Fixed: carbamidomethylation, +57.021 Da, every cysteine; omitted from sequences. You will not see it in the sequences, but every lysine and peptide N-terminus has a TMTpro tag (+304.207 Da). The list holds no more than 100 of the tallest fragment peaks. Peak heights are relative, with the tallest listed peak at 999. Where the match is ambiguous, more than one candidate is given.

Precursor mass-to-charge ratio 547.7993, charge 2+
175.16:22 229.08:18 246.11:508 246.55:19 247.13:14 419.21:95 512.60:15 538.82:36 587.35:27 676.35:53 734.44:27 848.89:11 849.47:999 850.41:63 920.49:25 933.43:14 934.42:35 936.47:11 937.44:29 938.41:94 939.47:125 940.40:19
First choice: NPAFDAR
ID confidence: almost certain
Could also be: -
Modified residues: only the fixed ones | Calculated monoisotopic mass: 1093.5841 Da | Precursor error: -0.0 ppm | Explained intensity: 82% | Bond coverage: 5 of 6 | Taxon: Streptomyces formicae
Marked peaks: 175.16 y1 +R; 246.11 y2 +A; 676.35 y6; 419.21 b1 +N; 587.35 b3 +PA; 734.44 b4 +F; 849.47 b5 +D; 920.49 b6 +A; 538.82 parent-H2O²⁺; 850.41 b5+i

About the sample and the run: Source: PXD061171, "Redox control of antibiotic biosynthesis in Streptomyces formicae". This one is from Streptomyces formicae. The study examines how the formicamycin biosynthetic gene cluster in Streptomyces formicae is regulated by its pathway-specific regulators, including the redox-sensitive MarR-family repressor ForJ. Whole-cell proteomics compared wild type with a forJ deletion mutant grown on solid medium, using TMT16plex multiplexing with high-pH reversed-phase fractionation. Sample details: material: whole-cell biomass; medium: SFM agar; time: 5 days growth. Cleavage enzyme: trypsin. MS instrument: Orbitrap Eclipse | fragmentation: CID. Fragment m/z values are accurate only to about 0.5.